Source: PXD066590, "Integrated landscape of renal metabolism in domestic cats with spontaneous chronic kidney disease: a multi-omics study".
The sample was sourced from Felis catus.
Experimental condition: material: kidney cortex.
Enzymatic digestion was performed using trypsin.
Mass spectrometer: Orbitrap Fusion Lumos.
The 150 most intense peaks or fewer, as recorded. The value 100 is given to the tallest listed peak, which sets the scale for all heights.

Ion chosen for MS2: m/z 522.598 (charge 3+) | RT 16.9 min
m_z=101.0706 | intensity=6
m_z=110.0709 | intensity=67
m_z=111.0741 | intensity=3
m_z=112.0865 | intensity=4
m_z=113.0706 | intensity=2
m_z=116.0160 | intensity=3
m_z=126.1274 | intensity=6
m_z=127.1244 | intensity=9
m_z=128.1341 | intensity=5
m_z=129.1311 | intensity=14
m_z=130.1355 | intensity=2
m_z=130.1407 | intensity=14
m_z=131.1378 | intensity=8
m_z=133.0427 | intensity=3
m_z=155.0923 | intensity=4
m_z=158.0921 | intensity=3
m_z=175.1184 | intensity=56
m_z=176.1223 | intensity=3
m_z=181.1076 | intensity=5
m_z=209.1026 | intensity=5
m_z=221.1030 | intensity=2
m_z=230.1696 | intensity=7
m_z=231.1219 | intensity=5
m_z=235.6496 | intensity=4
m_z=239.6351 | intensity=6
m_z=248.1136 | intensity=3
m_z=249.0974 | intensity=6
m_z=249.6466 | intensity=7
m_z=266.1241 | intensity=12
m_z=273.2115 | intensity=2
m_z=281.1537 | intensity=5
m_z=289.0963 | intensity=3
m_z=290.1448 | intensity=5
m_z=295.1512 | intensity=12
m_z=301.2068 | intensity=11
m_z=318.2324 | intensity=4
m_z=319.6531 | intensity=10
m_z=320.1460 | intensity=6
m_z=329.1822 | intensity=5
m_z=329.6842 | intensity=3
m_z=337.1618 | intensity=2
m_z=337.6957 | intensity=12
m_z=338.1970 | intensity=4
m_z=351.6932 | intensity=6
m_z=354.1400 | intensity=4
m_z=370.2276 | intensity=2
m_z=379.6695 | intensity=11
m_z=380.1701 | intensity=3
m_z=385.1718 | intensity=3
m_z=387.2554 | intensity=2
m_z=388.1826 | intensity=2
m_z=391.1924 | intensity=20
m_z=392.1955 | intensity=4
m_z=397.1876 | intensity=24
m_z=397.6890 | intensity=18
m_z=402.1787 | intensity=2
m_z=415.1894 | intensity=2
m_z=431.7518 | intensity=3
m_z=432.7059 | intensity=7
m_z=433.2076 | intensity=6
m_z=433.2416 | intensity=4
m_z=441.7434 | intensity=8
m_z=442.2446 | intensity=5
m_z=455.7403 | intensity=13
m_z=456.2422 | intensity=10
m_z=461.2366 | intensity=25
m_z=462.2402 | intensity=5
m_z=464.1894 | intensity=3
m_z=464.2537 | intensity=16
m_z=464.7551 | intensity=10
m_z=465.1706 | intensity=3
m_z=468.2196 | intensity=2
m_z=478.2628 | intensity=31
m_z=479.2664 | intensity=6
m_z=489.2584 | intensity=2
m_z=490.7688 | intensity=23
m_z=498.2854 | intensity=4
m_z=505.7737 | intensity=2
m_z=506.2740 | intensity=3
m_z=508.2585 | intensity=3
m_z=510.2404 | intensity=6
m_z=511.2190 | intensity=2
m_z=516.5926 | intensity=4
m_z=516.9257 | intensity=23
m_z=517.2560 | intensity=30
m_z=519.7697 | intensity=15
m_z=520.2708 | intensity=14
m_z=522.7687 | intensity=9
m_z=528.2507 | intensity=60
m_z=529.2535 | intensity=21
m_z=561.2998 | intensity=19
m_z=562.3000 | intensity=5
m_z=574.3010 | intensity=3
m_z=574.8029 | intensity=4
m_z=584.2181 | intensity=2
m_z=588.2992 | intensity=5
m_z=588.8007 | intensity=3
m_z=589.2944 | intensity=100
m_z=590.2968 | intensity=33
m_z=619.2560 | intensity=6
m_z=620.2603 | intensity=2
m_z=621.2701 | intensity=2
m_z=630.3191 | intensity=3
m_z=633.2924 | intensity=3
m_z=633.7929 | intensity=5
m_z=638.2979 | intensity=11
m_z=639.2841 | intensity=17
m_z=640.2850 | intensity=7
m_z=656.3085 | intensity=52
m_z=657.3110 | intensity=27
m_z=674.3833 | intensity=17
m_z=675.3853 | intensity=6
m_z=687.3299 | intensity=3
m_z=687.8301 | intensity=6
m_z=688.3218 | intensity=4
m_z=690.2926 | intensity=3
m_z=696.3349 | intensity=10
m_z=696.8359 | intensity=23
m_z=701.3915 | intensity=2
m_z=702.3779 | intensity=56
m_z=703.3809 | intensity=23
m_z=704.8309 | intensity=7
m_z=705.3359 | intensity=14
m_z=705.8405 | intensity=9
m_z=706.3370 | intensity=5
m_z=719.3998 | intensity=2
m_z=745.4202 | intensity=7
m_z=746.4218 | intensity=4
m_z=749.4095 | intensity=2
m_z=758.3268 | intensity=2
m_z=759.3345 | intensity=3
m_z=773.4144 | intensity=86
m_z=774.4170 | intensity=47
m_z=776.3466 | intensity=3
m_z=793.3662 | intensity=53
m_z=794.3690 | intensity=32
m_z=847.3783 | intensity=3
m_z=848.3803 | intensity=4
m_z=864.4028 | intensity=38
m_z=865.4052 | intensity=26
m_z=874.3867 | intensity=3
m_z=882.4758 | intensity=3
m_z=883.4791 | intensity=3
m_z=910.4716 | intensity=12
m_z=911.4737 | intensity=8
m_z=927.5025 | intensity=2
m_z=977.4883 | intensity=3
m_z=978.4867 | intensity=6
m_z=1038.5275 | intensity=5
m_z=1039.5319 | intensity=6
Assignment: [TMT6plex]-AC[Carbamidomethyl]QIAHQHTDR (confidence 0.99)
PTMs: a TMT 6/10/11-plex tag on the N-terminus and carbamidomethylation on C2; Chemical formula: C61[13C]4H105N22[15N]O20S; Calculated mass: 1564.7731 Da; Bonds covered: 10 of 10; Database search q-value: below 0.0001; Protein: Cytochrome P450 family 4 subfamily A member 11 (CYP4A11, A0ABI7ZPL5); Location: 255-265; Organism: Felis catus; Precursor neutral mass: 1564.772 Da; Order not shown by the fragments: none
Peak identities:
immonium Q	101.0706
immonium H	110.0709
immonium H+i	111.0741
immonium R-NH3	112.0865
reporter	126.1274
reporter	127.1244
reporter	128.1341
reporter	129.1311
reporter	130.1355
reporter	130.1407
reporter	131.1378
immonium C(cam)	133.0427
y1-NH3	158.0921
y1	175.1184
y1+i	176.1223
internal AH-CO	181.1076
internal AH	209.1026
intact tag	230.1696
internal HQ	266.1241
a1	273.2115
internal C[Carbamidomethyl]Q	289.0963
y2	290.1448
b1	301.2068
y5-H2O^2	319.6531
y5-NH3^2	320.1460
internal AHQ	337.1618
internal HTD	354.1400
y6-H2O^2	388.1826
y3	391.1924
y3+i	392.1955
y6^2	397.1876
y6^2+i	397.6890
internal C[Carbamidomethyl]QI	402.1787
y7^2	432.7059
y7^2+i	433.2076
a2	433.2416
b6^2	455.7403
b6^2+i	456.2422
b2	461.2366
b2+i	462.2402
y4-H2O	510.2404
y4-NH3	511.2190
parent-H2O^3	516.5926
parent-NH3^3	516.9257
parent-NH3^3+i	517.2560
b7^2	519.7697
b7^2+i	520.2708
y4	528.2507
y4+i	529.2535
a3	561.2998
a3+i	562.3000
b8^2	588.2992
b8^2+i	588.8007
b3	589.2944
b3+i	590.2968
y10^2	633.2924
y5-H2O	638.2979
y5-NH3	639.2841
y5-NH3+i	640.2850
y5	656.3085
y5+i	657.3110
a4	674.3833
a4+i	675.3853
b10-H2O^2	687.3299
b10^2	696.3349
b4	702.3779
b4+i	703.3809
a5	745.4202
a5+i	746.4218
b5	773.4144
b5+i	774.4170
y6-NH3	776.3466
y6	793.3662
y6+i	794.3690
y7-NH3	847.3783
y7	864.4028
y7+i	865.4052
a6	882.4758
a6+i	883.4791
b6	910.4716
b6+i	911.4737
y8	977.4883
b7	1038.5275
b7+i	1039.5319